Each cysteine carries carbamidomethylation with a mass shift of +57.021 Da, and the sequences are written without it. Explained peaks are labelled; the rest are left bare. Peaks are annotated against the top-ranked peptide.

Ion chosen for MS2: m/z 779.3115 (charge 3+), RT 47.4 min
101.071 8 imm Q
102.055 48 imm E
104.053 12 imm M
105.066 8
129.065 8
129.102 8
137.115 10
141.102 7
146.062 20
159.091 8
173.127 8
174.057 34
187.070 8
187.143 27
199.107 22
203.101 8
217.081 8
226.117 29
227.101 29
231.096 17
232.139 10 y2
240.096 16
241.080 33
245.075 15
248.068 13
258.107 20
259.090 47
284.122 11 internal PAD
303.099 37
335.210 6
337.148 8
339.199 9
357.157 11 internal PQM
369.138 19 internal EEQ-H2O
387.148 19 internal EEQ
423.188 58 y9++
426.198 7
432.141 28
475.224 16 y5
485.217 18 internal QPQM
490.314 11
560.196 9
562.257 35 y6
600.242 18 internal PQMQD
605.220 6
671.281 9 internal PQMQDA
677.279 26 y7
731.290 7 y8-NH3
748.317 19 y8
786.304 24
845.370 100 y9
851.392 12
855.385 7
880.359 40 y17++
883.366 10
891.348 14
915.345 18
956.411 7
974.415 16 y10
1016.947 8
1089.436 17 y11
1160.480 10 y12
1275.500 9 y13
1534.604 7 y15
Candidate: [Carbamyl]-M[Oxidation]EEQPQMQDADEPADSGGEGR
Match probability: 0.65
Competing matches: [Carbamyl]-MEEQPQM[Oxidation]QDADEPADSGGEGR (0.25)
The peaks do not settle the modification site.
Protein match: Centromere protein H (CENPH, Q9H3R5)
Taxon: Homo sapiens
Neutral mass: 2334.913 Da

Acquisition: Sample organism: Homo sapiens. Sample details: extract: whole proteome; method: triplex SILAC (light/medium/heavy), basic reversed-phase fractionation, Q Exactive; silac mix: light lenalidomide 1 uM, medium lenalidomide 10 uM, heavy DMSO; fraction: A. Proteins were subjected to digestion with trypsin. MS2 fragmentation method: HCD.